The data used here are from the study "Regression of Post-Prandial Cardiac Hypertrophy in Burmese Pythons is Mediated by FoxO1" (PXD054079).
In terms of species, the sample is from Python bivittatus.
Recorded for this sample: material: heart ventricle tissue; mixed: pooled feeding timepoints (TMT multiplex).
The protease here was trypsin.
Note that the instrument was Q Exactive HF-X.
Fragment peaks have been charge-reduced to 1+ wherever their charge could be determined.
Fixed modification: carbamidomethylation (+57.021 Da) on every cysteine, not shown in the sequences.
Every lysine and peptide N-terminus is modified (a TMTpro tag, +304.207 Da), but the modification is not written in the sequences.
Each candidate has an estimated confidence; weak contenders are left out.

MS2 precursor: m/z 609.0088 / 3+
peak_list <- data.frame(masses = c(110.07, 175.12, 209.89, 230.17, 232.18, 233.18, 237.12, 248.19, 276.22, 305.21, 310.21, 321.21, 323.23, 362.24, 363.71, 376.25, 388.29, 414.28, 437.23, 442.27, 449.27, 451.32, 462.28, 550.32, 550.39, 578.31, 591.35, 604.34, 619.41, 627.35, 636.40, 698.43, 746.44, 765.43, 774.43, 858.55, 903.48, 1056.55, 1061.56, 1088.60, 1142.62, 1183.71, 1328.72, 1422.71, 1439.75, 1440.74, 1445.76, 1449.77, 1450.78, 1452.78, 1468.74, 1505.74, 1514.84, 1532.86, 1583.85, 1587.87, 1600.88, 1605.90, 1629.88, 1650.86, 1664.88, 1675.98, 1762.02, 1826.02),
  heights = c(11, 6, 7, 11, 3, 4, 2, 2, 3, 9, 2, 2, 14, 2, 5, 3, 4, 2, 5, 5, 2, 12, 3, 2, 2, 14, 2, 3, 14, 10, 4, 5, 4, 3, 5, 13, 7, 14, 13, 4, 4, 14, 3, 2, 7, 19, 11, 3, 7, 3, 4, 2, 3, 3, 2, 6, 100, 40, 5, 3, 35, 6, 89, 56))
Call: GSEPVEM[Oxidation]RPAK, 0.90
Chemical formula: C66[13C]14H135N17[15N]4O24S | Monoisotopic mass: 1824.0061 Da | Matched intensity: 16% | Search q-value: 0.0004 | Source protein: Ras-interacting protein 1 (RASIP1, A0A9F5IQJ7) | Order taken from the database: P4-V5, M7-R8, P9-A10
Peaks accounted for: {"tag ion": 305.21, "y3++": 310.21, "b1": 362.24, "b2": 449.27, "y1": 451.32, "a3": 550.32, "b3": 578.31, "y3": 619.41, "a5": 746.44, "b5": 774.43, "y5-CH4SO": 858.55, "b6": 903.48, "b8-CH4SO": 1142.62, "y8-CH4SO": 1183.71}